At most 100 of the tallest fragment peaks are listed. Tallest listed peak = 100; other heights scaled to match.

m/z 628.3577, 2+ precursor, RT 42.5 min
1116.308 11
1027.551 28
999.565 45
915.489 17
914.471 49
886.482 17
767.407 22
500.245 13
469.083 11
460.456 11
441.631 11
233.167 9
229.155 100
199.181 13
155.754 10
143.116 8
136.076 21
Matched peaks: y2 229.155, b8 914.471, a9 999.565, b9 1027.551, b7 767.407, a8 886.482, b4 500.245
Leading candidate: LRDDGPLFIPL - 0.90
Calculated mass: 1254.6972 Da | Precursor error: +2.9 ppm | Intensity explained: 69% | Cleavages seen: 4 of 10 | Neutral mass: 1254.701 Da | Cleavage: one end was not made by the enzyme | Stretches of unproven order: L1-D4, G5-L7, P10-L11

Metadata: The sample: organism: Plasmodium falciparum; strain: NF54; extract: streptavidin pull-down of biotinylated proteins; method: nanoLC-MS/MS Orbitrap Exploris 480 DDA positive mode. Enzyme: trypsin. Precursor fragmentation: HCD.